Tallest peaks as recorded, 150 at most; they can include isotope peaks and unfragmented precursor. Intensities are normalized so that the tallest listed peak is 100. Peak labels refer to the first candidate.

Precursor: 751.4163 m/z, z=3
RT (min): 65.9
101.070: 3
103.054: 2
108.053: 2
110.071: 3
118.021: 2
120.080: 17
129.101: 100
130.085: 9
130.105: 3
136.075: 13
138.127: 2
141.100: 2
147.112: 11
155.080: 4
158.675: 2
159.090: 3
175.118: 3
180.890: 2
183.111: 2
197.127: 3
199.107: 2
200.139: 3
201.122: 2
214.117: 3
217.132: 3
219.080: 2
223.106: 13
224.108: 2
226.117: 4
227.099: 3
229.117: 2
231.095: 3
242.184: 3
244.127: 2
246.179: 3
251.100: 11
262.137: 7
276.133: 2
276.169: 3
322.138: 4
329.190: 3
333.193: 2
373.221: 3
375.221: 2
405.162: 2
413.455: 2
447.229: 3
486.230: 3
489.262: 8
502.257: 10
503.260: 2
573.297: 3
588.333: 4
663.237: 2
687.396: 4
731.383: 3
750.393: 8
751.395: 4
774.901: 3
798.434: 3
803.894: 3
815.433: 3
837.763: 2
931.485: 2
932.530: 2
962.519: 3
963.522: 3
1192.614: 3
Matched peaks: 147.112 y1; 262.137 y2; 375.221 y3; 489.262 y4; 588.333 y5; 687.396 y6; 962.519 y8; 1192.614 y10; 242.184 b2; 932.530 b8; 129.101 y1-H2O; 130.085 y1-NH3; 244.127 y2-H2O; 798.434 y7-NH3; 141.100 b3-H2O 2+; 774.901 b13-NH3 2+; 373.221 int PFK; 447.229 int GFKN; 101.070 immonium Q; 120.080 immonium F; 130.105 y1-H2O 13C; 963.522 y8 13C
Proposed sequence: LKGFKNPFKTEFQVVNLDK [confident]
Mass error: -4.2 ppm
Matched intensity: 55%
Cleavages seen: 10 of 18
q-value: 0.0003
Source protein: Large ribosomal subunit protein uL15 (rplO, P46787)
Location: 67-85
Taxon: Streptomyces coelicolor
Observed mass: 2251.227 Da
Order not fixed by the main ion series: L1-K2, G3-F8, T10-E11, F12-Q13

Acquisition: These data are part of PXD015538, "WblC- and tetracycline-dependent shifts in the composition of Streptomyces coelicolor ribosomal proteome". Sample: Streptomyces coelicolor A3(2). The proteins underwent trypsin digestion. Note that the data were acquired on Q Exactive with HCD fragmentation.